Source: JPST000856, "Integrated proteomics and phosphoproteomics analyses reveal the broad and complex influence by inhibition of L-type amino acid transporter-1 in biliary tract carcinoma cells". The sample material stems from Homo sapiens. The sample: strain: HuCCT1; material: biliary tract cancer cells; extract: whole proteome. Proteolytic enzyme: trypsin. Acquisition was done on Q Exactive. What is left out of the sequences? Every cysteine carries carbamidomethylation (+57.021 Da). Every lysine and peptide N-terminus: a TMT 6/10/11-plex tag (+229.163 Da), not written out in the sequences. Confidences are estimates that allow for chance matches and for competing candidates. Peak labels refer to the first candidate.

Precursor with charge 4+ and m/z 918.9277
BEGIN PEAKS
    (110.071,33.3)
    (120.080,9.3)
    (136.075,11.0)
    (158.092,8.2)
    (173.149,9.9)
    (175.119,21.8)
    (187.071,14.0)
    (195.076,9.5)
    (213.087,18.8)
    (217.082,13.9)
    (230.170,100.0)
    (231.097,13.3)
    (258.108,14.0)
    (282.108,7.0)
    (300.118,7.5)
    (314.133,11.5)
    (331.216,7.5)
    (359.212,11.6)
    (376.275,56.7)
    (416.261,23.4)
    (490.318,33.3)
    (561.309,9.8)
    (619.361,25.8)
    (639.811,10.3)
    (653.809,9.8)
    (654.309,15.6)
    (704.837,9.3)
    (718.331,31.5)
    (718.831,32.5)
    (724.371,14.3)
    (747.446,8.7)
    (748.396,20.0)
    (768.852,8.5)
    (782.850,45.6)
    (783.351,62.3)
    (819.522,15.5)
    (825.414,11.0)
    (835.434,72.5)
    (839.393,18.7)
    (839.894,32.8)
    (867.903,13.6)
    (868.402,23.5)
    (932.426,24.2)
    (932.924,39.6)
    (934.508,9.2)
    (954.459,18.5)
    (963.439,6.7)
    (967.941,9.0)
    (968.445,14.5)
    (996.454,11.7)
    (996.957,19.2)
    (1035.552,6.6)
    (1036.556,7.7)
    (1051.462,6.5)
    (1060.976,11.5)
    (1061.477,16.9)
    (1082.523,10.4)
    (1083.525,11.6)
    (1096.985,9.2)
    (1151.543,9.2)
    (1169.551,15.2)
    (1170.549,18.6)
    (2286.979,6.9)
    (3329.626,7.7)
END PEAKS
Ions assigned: 110.071 is immonium H; 136.075 is immonium Y; 187.071 is internal GE; 213.087 is internal TE-H2O; 217.082 is internal SQ(+0.98); 230.170 is intact tag; 231.097 is internal TE; 258.108 is internal EQ; 331.216 is a1; 359.212 is b1; 376.275 is y1; 490.318 is y2; 561.309 is b3; 619.361 is y3; 653.809 is b9^2+; 654.309 is b9^2+ M+1; 718.331 is b10^2+; 718.831 is b10^2+ M+1; 724.371 is b4; 748.396 is y4; 782.850 is b11^2+; 783.351 is b11^2+ M+1; 825.414 is b5; 835.434 is y5; 839.393 is b12^2+; 839.894 is b12^2+ M+1; 867.903 is b13^2+; 868.402 is b13^2+ M+1; 932.426 is b14^2+; 932.924 is b14^2+ M+1; 934.508 is y6; 954.459 is b6; 967.941 is b15^2+; 968.445 is b15^2+ M+1; 996.454 is b16^2+; 996.957 is b16^2+ M+1; 1035.552 is y7; 1036.556 is y7 M+1; 1060.976 is b17^2+; 1061.477 is b17^2+ M+1; 1082.523 is b7; 1083.525 is b7 M+1; 1151.543 is b8-H2O; 1169.551 is b8; 1170.549 is b8 M+1
Putative peptide: ETTYTEQSHEELGEAGEASQ(+0.98)TETVSEENK
Confidence: possible, 50%
Also possible: ETTYTEQSHEELGEAGEASQTETVSEENK isolated at M+1, unlikely, 10%; anything else, possible, 40%
Precursor neutral mass: 3671.682 Da